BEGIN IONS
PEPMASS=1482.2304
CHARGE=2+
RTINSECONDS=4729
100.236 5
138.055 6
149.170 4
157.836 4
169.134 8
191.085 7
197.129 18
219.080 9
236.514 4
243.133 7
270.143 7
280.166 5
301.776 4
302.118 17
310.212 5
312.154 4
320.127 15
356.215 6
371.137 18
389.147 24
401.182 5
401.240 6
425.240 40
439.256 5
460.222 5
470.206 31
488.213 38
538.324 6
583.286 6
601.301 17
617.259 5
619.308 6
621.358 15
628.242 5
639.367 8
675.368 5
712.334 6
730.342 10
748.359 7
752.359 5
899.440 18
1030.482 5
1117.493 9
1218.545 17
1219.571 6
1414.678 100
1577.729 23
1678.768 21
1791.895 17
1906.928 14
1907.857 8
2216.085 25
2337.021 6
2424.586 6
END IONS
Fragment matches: {"y7+": 752.36, "y8+": 899.44, "y9+": 1030.48, "y10+": 1117.49, "y11+": 1218.55, "y13+": 1414.68, "y14+": 1577.73, "y15+": 1678.77, "y16+": 1791.90, "y17+": 1906.93, "y20+": 2216.09, "b2+": 219.08, "b3+": 320.13, "b6+": 619.31, "b7+": 748.36, "b3-H2O+": 302.12, "b4-H2O+": 389.15, "b5-H2O+": 488.21, "b6-H2O+": 601.30, "b7-H2O+": 730.34, "a2+": 191.09, "internal PV-CO": 169.13, "internal PV": 197.13, "internal LE": 243.13, "internal PVL": 310.21, "internal TSVL": 401.24, "internal PVLD": 425.24, "internal VLEP": 439.26, "internal PVLDL": 538.32, "internal PVLDLT": 639.37}
Match: SMTSVLEPVLDLTYPVTSMFTGSAFNR
Confidence: high, 99%
PTMs: none
Chemical formula: C132H207N31O42S2
Monoisotopic mass: 2962.4456 Da
Bond coverage: 14 of 26
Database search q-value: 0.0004
From protein: Patatin-like phospholipase domain-containing protein 6 (PNPLA6, Q8IY17)
Organism: Homo sapiens
Precursor neutral mass: 2962.446 Da
Order not fixed by the main ion series: S1-M2, S4-L6, P8-L10, P15-V16, T21-R27

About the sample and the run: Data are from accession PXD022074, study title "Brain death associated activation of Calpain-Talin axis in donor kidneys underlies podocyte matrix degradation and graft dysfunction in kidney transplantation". Species sampled: Homo sapiens. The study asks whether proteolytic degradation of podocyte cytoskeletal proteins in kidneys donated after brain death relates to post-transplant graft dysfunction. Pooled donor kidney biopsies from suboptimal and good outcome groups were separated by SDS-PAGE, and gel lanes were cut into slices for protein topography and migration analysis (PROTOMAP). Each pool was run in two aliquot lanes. Experimental condition: run type: fraction series; material: kidney cortex biopsy, pooled; fraction: gel slice 06. Proteolysis was carried out with trypsin. Which instrument? Q Exactive HF.